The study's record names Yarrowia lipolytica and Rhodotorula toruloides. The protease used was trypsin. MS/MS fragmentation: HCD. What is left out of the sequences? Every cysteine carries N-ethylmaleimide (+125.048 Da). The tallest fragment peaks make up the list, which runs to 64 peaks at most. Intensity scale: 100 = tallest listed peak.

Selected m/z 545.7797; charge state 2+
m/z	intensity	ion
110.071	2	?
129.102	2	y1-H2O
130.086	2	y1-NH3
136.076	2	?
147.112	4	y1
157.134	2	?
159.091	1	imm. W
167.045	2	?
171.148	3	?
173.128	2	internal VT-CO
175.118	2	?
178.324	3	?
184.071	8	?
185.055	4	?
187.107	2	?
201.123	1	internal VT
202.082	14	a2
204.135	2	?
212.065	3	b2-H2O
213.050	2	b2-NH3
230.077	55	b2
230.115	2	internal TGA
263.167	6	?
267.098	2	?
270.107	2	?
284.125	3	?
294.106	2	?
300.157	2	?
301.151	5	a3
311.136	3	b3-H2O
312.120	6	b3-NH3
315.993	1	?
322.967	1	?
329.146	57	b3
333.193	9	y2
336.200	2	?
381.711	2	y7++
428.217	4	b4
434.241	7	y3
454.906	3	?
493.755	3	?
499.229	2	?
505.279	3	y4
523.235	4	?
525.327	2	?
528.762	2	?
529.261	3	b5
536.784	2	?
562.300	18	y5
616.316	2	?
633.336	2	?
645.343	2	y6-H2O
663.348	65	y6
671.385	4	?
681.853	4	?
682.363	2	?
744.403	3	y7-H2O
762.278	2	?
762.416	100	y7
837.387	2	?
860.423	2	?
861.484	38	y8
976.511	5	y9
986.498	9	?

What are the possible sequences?
NDVVTGATWK (confident, 99%)